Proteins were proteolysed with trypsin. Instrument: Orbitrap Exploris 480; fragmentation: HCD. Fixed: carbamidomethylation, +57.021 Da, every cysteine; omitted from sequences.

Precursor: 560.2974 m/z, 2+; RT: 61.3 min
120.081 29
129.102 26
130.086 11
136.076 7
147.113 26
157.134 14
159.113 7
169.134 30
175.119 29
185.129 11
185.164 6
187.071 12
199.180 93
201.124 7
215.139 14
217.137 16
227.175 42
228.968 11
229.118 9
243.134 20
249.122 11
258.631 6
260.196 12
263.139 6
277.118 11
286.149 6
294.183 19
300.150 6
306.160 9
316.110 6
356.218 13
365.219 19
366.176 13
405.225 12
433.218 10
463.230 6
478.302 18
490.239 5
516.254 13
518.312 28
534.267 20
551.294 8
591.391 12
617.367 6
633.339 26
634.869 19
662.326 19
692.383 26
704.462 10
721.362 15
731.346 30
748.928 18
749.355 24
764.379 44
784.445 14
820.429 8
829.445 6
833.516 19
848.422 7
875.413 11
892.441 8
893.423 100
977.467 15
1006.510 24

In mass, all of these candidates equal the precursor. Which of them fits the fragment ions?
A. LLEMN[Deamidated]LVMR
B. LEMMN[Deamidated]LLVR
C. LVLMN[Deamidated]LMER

Candidate A. Matched ions (b and y): 10 for A, 3 for B and 2 for C.

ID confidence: 0.99
Peak assignments:
y1	175.12
a2	199.18
b2	227.18
y2	306.16
b3	356.22
y3	405.23
y4	518.31
parent-H2O++	551.29
y5	633.34
y6	764.38
y7-H2O	875.41
y7	893.42
y8	1006.51